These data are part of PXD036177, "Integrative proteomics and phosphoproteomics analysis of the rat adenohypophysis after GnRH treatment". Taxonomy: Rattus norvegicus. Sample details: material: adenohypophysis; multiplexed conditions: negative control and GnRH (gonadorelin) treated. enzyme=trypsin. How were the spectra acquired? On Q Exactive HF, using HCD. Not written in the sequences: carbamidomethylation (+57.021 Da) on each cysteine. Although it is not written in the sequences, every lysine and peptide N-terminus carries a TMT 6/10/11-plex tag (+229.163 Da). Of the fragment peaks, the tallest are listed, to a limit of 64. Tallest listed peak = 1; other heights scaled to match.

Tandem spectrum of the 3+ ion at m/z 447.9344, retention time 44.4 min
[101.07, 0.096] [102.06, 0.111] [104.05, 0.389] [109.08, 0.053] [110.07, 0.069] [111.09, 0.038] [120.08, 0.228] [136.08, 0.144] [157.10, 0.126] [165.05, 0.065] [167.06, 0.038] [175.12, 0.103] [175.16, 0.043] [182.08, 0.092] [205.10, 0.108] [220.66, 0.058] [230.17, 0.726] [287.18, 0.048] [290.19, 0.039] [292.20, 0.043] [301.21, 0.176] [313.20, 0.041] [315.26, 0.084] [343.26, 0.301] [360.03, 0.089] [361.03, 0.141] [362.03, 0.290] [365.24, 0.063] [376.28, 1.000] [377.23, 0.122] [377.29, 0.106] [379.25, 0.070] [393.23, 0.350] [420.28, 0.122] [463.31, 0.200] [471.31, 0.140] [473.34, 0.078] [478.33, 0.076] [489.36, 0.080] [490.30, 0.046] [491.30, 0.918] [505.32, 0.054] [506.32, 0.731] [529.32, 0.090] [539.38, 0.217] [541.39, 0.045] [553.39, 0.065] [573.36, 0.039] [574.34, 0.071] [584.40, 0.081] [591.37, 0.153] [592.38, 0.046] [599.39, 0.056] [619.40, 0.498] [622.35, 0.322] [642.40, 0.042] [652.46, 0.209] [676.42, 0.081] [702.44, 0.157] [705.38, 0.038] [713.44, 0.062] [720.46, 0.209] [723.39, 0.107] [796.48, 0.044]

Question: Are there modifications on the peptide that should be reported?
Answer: No, there is none to report.

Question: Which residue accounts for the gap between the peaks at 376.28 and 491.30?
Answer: The gap amounts to 115.02; the matching residue is aspartate (D) at residue mass 115.03.

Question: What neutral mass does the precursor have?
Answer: It is 1340.781 Da, since (m/z − 1.00728) × 3 gives that value.

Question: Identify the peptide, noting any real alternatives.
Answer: YLLTMDK (0.99)

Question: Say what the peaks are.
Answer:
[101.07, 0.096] [?] [102.06, 0.111] [?] [104.05, 0.389] [imm. M] [109.08, 0.053] [?] [110.07, 0.069] [?] [111.09, 0.038] [?] [120.08, 0.228] [?] [136.08, 0.144] [imm. Y] [157.10, 0.126] [?] [165.05, 0.065] [?] [167.06, 0.038] [?] [175.12, 0.103] [?] [175.16, 0.043] [?] [182.08, 0.092] [?] [205.10, 0.108] [?] [220.66, 0.058] [?] [230.17, 0.726] [intact tag] [287.18, 0.048] [?] [290.19, 0.039] [?] [292.20, 0.043] [?] [301.21, 0.176] [?] [313.20, 0.041] [?] [315.26, 0.084] [?] [343.26, 0.301] [?] [360.03, 0.089] [?] [361.03, 0.141] [?] [362.03, 0.290] [?] [365.24, 0.063] [a(1)] [376.28, 1.000] [y(1)] [377.23, 0.122] [?] [377.29, 0.106] [?] [379.25, 0.070] [?] [393.23, 0.350] [b(1)] [420.28, 0.122] [?] [463.31, 0.200] [?] [471.31, 0.140] [?] [473.34, 0.078] [?] [478.33, 0.076] [a(2)] [489.36, 0.080] [?] [490.30, 0.046] [?] [491.30, 0.918] [y(2)] [505.32, 0.054] [?] [506.32, 0.731] [b(2)] [529.32, 0.090] [?] [539.38, 0.217] [?] [541.39, 0.045] [?] [553.39, 0.065] [?] [573.36, 0.039] [?] [574.34, 0.071] [?] [584.40, 0.081] [?] [591.37, 0.153] [?] [592.38, 0.046] [?] [599.39, 0.056] [?] [619.40, 0.498] [b(3)] [622.35, 0.322] [y(3)] [642.40, 0.042] [?] [652.46, 0.209] [?] [676.42, 0.081] [?] [702.44, 0.157] [b(4)-H2O] [705.38, 0.038] [y(4)-H2O] [713.44, 0.062] [?] [720.46, 0.209] [?] [723.39, 0.107] [y(4)] [796.48, 0.044] [?]

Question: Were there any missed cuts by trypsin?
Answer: None present.